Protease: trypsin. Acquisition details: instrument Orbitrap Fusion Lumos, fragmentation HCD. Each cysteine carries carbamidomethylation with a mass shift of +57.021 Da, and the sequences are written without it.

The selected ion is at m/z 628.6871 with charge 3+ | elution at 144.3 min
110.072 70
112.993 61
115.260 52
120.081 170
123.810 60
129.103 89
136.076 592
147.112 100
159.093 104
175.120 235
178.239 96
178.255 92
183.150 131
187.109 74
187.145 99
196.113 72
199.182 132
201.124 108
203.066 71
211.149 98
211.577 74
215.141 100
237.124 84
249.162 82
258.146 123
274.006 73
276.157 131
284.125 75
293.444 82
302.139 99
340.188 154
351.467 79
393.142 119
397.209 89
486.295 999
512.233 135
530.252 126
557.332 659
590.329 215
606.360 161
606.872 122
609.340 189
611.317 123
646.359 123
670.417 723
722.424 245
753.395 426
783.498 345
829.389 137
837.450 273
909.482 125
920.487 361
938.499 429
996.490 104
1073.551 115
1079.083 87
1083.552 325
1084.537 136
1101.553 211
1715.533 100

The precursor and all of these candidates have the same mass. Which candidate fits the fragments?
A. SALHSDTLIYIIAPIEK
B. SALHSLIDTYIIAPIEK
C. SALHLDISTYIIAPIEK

Candidate B, SALHSLIDTYIIAPIEK.

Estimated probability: 99%
Annotation: 147.112 = y1 | 276.157 = y2 | 486.295 = y4 | 557.332 = y5 | 670.417 = y6 | 783.498 = y7 | 609.340 = b6 | 722.424 = b7 | 837.450 = b8 | 938.499 = b9 | 1101.553 = b10 | 129.103 = y1-H2O | 258.146 = y2-H2O | 920.487 = b9-H2O | 1083.552 = b10-H2O | 201.124 = int(SL) | 340.188 = int(PIE) | 110.072 = imm. H | 136.076 = imm. Y